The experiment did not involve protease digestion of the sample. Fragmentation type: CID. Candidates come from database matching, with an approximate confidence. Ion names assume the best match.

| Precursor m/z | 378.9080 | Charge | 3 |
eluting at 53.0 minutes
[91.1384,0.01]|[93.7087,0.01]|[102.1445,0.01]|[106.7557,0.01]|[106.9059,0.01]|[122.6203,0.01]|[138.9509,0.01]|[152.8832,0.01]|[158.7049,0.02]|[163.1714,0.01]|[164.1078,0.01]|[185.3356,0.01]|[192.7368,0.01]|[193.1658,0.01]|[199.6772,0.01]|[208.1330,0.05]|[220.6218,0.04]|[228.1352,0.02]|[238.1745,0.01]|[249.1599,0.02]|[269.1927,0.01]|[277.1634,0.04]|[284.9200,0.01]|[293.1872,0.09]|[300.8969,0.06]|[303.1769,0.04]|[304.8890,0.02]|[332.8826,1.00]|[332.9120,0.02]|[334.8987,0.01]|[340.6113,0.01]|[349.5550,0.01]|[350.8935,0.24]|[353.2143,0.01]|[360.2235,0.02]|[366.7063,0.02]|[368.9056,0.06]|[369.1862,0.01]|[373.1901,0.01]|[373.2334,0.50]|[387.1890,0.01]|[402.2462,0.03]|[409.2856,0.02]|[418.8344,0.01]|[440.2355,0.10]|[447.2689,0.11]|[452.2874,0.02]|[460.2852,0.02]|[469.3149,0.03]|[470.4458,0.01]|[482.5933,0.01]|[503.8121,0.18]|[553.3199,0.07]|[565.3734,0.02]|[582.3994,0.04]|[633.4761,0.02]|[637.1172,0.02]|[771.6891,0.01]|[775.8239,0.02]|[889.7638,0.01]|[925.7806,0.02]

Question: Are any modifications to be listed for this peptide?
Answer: Negative.

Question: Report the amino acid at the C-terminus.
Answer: R = arginine.

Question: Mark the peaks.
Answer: 303.18 is y2 +QR, 440.24 is y3 +H, 220.62 is y3²⁺, 553.32 is y4 +I, 277.16 is y4²⁺, 447.27 is y7²⁺ +NLI, 503.81 is y8²⁺ +I, 469.31 is b4, 582.40 is b5 +I, 452.29 is b4-NH3, 565.37 is b5-NH3, 373.23 is p-NH3³⁺

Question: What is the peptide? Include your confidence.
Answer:
#1 KINLIIHQR [secure]

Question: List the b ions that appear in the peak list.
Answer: b4 and b5.

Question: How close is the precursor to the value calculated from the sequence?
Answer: Expected m/z 378.9084; deviation -1.0 ppm.

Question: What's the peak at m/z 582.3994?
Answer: The peak at m/z 582.3994 belongs to b5, i.e. the first 5 residues (KINLI), charge 1+.